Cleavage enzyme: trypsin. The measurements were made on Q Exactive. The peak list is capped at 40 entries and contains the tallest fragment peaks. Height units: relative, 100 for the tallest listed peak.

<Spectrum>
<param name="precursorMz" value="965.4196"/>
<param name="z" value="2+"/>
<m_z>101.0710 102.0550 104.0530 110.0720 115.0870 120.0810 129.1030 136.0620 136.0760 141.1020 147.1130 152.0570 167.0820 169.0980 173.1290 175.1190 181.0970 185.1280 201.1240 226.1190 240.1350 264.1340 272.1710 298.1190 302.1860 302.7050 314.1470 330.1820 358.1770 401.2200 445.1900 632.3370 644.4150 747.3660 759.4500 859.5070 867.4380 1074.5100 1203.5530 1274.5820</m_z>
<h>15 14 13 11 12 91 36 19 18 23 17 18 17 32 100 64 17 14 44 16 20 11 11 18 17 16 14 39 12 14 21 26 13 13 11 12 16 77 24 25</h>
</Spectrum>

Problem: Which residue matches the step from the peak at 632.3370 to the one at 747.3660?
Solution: It works out to 115.0290, which fits aspartate (D) (residue mass 115.0269).

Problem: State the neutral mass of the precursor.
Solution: Using (m/z − 1.00728) × 2, the mass is 1928.825 Da.

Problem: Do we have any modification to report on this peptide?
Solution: Yes, the following: phosphorylation on S3.

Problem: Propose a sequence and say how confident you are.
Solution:
1. MPS(ph)FLAEPTEDTENLR - confident

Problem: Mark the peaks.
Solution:
- imm(F), 120.0810
- y9, 1074.5100
- y1, 175.1190
- y5, 632.3370
- y11, 1274.5820
- y10, 1203.5530
- b4-H3PO4, 445.1900
- b3-H3PO4, 298.1190
- imm(E), 102.0550
- imm(M), 104.0530
- y6, 747.3660

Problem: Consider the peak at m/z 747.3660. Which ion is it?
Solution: You are looking at y6 at m/z 747.3660, which corresponds to the last 6 residues (DTENLR), charge 1+.

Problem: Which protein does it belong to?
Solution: Centrosomin N-terminal motif 1 domain-containing protein (NCU08700, V5INI5), residues 289 to 304.

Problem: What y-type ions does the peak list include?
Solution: y1, y5, y6, y9, y10 and y11.